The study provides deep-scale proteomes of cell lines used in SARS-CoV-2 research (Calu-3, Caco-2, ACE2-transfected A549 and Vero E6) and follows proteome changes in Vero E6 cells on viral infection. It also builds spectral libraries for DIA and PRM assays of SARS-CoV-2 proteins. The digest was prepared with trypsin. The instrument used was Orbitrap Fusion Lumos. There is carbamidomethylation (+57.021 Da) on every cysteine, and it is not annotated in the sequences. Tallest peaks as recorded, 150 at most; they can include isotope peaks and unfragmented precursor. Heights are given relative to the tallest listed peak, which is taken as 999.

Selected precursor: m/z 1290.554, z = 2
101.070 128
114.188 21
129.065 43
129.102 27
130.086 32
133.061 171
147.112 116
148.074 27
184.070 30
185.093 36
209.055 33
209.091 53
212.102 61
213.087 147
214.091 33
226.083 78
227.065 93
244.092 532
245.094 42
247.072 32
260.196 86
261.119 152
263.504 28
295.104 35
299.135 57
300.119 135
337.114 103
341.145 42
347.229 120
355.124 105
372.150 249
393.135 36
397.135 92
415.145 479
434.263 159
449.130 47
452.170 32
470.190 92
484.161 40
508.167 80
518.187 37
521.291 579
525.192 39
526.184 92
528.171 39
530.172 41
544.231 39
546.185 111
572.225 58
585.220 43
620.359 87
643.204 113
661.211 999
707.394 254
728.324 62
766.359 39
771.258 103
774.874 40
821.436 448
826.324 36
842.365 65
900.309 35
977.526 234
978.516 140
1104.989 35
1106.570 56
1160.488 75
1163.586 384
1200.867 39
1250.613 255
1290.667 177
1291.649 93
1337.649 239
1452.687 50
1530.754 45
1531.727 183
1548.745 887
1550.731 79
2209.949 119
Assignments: 147.112 is y1, 260.196 is y2, 347.229 is y3, 434.263 is y4, 521.291 is y5, 620.359 is y6, 707.394 is y7, 821.436 is y8, 977.526 is y10, 1106.570 is y11, 1163.586 is y12, 1250.613 is y13, 1337.649 is y14, 1548.745 is y16, 774.874 is y16++, 1104.989 is y22++, 244.092 is b2, 372.150 is b3, 129.102 is y1-H2O, 130.086 is y1-NH3, 1531.727 is y16-NH3, 766.359 is y16-NH3++, 1160.488 is y23-NH3++, 226.083 is b2-H2O, 227.065 is b2-NH3, 355.124 is b3-NH3, 452.170 is b4-NH3, 900.309 is b8-NH3, 185.093 is internal-PD-CO, 212.102 is internal-PN, 213.087 is internal-PD, 247.072 is internal-DM, 299.135 is internal-PNS, 300.119 is internal-PDS, 341.145 is internal-QPD, 415.145 is internal-PDSD, 449.130 is internal-DSDM, 546.185 is internal-PDSDM, 661.211 is internal-PDSDMD, 101.070 is imm(Q), 214.091 is internal-PD M+1, 245.094 is b2 M+1
Peptide matches: {"DQQPDSDMDPNSSGEGVNSVSSSIK": "high, 99%"}
PTMs: none; Explained intensity: 75%; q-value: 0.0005; Precursor neutral mass: 2579.093 Da; Residues the ladder does not order: D1-Q2, P4-D9, P10-N11, G16-V17